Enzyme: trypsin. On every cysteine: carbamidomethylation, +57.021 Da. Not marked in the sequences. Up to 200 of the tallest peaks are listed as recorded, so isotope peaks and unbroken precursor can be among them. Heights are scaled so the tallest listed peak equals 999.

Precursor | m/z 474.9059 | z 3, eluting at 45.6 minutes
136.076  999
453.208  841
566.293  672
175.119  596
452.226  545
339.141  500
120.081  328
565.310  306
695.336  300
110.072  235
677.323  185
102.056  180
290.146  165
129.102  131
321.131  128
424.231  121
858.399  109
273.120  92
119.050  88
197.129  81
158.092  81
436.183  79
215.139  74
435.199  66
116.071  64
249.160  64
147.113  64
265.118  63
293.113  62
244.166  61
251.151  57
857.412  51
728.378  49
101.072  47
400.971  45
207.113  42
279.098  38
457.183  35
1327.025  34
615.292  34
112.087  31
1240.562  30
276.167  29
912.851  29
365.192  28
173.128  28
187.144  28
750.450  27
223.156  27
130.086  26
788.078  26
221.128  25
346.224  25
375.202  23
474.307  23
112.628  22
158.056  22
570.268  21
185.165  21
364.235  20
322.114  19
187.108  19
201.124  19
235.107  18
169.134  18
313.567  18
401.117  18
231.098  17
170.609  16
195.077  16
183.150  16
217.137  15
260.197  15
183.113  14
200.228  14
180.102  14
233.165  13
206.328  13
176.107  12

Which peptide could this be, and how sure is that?
SNHLIYEIYDR
Assignment confidence: very high

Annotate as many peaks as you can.
Imm-Y (136.076); y3 (453.208); y4 (566.293); y1 (175.119); b4 (452.226); b3 (339.141); b5 (565.310); y5 (695.336); Imm-H (110.072); y5-H2O (677.323); Imm-E (102.056); y2 (290.146); b3-H2O (321.131); a4 (424.231); y6 (858.399); y2-NH3 (273.120); y1-NH3 (158.092); y3-NH3 (436.183); b4-NH3 (435.199); internal YE-CO (265.118); internal YE (293.113); internal HL (251.151); b7 (857.412); b6 (728.378); internal YD (279.098); Imm-R-NH3 (112.087); internal NHL (365.192); internal HL-CO (223.156); internal HLI (364.235); b3-NH3 (322.114)

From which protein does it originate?
Putative dynactin subunit (A0A3Q0KGS9), residues 196 to 206.

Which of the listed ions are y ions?
y1, y2, y3, y4, y5 and y6.